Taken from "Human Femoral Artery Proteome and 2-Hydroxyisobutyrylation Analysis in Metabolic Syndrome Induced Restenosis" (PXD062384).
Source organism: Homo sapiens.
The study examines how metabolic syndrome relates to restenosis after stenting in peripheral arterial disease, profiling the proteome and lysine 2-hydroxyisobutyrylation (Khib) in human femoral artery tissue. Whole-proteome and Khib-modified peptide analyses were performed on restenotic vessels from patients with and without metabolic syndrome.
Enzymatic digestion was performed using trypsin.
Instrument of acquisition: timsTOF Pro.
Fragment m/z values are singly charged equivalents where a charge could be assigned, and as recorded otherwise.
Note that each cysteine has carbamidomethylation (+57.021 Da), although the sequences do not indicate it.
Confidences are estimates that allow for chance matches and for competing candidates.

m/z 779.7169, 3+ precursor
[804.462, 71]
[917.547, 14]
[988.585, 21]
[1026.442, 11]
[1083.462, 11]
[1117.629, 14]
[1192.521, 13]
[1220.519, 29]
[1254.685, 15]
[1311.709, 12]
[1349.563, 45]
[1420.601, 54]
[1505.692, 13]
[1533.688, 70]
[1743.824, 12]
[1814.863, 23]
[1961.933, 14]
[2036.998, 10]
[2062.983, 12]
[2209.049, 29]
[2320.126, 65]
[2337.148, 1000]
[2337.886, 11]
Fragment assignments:
y(7): 804.462
y(8): 917.547
y(9): 988.585
b(9): 1026.442
b(10): 1083.462
y(10): 1117.629
a(11): 1192.521
b(11): 1220.519
y(11): 1254.685
y(12): 1311.709
b(12): 1349.563
b(13): 1420.601
a(14): 1505.692
b(14): 1533.688
b(16): 1743.824
b(17): 1814.863
b(18): 1961.933
y(18): 2036.998
b(19): 2062.983
y(20): 2209.049
precursor: 2337.148
Match: KGDTFSCMVGHEALPLAFTQK (almost certain, 99%)
Modified residues: only the fixed ones; Formula: C103H161N27O31S2; Calculated mass: 2336.1293 Da; Precursor error: -0.2 ppm; Explained intensity: 95%; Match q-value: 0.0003; Observed mass: 2336.129 Da; Stretches of unproven order: G2-D3, T4-V9, P15-L16, Q20-K21